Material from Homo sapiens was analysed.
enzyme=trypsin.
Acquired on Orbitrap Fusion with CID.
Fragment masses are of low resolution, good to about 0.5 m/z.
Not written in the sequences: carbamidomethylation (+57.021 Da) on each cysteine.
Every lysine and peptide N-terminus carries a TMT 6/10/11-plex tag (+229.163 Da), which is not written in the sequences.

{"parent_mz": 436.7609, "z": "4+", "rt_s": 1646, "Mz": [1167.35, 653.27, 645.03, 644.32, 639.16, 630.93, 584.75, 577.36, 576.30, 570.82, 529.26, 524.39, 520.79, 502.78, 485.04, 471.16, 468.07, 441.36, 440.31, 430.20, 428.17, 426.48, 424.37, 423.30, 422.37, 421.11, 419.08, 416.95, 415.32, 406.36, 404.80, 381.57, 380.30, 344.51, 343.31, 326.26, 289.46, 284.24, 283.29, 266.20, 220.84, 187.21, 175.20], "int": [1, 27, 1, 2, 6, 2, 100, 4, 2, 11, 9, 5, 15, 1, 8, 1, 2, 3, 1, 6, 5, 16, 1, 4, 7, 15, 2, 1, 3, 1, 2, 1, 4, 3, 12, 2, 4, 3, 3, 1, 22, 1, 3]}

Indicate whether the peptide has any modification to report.
No, there is none to report.

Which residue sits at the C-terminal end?
R (arginine).

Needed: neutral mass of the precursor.
Using (m/z − 1.00728) × 4, the mass is 1743.014 Da.

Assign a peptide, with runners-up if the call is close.
LREAGLVAQHPPAR (prob. 99%)

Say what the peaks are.
175.20,y1
220.84,y4^2+
289.46,y5^2+
343.31,y3 or b1
422.37,y4-H2O
426.48,b6-H2O^2+
485.04,b7^2+
520.79,b8^2+
577.36,y5
584.75,b9^2+
653.27,b10^2+

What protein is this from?
Protein cholesin (CHLSN, Q9BRJ6), residues 82 to 95.